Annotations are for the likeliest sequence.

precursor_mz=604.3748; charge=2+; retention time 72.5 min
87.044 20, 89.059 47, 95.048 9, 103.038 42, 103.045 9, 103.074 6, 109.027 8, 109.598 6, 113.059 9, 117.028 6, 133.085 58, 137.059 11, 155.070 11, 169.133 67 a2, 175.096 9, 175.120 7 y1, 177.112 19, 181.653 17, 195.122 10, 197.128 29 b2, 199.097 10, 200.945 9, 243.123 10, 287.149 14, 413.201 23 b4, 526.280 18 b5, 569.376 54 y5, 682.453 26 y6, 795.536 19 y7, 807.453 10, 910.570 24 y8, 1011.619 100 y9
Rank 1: PVTDLLPLIAR (confidence 99%)
Formula: C56H98N14O15 | Calculated monoisotopic mass: 1206.7336 Da | Cleavages seen: 6 of 10 | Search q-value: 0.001 | Precursor neutral mass: 1206.735 Da | Residues whose order the peaks leave open: P1-V2, P7-A10

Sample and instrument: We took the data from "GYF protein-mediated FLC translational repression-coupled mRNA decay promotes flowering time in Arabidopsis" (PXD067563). Organism(s): Arabidopsis thaliana. Conditions of this sample: material: seedlings; time: 1 week old; genotype: wild type; treatment: GFP-Trap pull-down; extract: GFP-Trap immunoprecipitate, on-bead digest. Protease for the digest: trypsin. MS instrument: Orbitrap Eclipse | fragmentation: HCD.